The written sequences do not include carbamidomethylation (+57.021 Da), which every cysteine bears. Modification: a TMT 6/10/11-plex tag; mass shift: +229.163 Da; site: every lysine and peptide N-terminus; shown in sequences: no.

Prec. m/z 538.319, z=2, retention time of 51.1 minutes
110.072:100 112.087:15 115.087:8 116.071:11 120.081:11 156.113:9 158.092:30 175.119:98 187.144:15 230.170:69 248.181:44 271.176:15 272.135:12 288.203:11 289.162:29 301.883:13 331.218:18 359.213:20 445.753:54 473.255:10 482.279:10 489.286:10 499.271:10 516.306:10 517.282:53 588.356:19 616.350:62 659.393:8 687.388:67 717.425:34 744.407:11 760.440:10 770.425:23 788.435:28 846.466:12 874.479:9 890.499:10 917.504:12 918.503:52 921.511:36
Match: EGTVATLR
Estimated confidence: 0.99
Mods: only the fixed ones | Calculated monoisotopic mass: 1074.6236 Da | Explained intensity: 56% | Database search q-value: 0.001 | Species: Mus musculus
Annotation: 175.119 = y1+, 230.170 = cleaved tag, 687.388 = b5+, 616.350 = b4+, 517.282 = b3+, 717.425 = y7+, 158.092 = y1-NH3+, 788.435 = b6+, 770.425 = b6-H2O+, 359.213 = b1+, 588.356 = a4+, 331.218 = a1+, 112.087 = imm(R-NH3), 271.176 = y2-NH3+, 288.203 = y2+, 760.440 = a6+, 499.271 = b3-H2O+, 489.286 = a3+, 659.393 = a5+

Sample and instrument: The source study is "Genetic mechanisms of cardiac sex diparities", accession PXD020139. Sample from Mus musculus. Experimental condition: material: heart; mixed conditions: sexes and strains or genotypes in one TMT set; fraction: 3. Digestion: trypsin. Spectra were acquired by HCD fragmentation; the instrument was Q Exactive HF.